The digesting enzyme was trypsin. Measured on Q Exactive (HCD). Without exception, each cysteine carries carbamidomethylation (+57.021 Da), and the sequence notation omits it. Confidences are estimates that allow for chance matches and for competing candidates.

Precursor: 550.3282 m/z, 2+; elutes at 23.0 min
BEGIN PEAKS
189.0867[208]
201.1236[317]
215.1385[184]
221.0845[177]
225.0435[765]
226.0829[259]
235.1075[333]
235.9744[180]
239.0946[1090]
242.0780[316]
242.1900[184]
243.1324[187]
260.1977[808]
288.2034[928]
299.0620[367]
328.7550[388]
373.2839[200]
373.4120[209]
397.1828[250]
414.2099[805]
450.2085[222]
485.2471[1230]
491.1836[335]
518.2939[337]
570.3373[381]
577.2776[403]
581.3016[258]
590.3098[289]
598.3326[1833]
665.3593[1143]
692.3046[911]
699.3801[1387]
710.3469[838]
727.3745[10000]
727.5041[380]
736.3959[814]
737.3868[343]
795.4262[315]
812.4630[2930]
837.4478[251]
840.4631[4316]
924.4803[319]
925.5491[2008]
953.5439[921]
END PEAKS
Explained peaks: 260.1977: y2, 373.2839: y3, 414.2099: b3, 485.2471: b4, 598.3326: b5, 727.3745: b6, 840.4631: b7, 953.5439: b8, 397.1828: b3-NH3, 581.3016: b5-NH3, 710.3469: b6-NH3, 570.3373: a5, 699.3801: a6, 812.4630: a7, 925.5491: a8, 215.1385: internal LE-CO, 243.1324: internal LE
Leading candidate: RQEALELIK (99%)
Mass error: +1.9 ppm | Backbone bonds with an ion: 6 of 8 | Measured neutral mass: 1098.642 Da | Residues whose order the peaks leave open: R1-E3